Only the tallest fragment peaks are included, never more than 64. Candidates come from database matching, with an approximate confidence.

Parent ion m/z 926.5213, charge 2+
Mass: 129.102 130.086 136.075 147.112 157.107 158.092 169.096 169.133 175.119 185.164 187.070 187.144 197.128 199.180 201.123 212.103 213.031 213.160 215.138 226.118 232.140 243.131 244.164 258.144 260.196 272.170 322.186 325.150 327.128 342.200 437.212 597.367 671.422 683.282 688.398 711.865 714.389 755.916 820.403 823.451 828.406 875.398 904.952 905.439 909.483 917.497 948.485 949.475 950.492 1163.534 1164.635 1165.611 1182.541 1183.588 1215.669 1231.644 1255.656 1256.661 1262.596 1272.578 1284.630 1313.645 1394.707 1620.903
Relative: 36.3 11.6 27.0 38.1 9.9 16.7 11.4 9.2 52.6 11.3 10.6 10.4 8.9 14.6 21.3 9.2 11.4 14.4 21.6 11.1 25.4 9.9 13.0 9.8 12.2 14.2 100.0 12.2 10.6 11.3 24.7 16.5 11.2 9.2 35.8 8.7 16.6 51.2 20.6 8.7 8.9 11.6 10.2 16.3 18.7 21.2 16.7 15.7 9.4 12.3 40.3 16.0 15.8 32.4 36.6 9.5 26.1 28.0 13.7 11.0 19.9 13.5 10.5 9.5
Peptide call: LVEVRPQINDLLTEGR
ID confidence: 90%
Competing matches: nothing close
Mods: none | Molecular formula: C80H138N24O26 | Precursor mass error: +3.6 ppm | Intensity explained: 31% | Backbone bonds with an ion: 6 of 15 | From protein: Importin subunit beta-1 (kpnb1, A0A0R4IMZ8) | Location: 836-851 | Taxon: Danio rerio
Peak assignments: 175.12 = y1+, 232.14 = y2+, 688.40 = y6+, 1255.66 = y11+, 755.92 = y13++, 213.16 = b2+, 342.20 = b3+, 597.37 = b5+, 1164.64 = b10+, 1620.90 = b14+, 157.11 = y1-H2O+, 158.09 = y1-NH3+, 185.16 = a2+, 917.50 = prec-H2O++, 1256.66 = y11+ isotope

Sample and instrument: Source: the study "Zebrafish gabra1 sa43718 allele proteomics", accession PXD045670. Source species: Danio rerio. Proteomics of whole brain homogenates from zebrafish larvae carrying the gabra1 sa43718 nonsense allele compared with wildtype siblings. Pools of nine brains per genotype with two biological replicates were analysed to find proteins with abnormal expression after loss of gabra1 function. The sample: material: whole brain homogenate. Proteolysis was carried out with trypsin. The measurements were made on Q Exactive.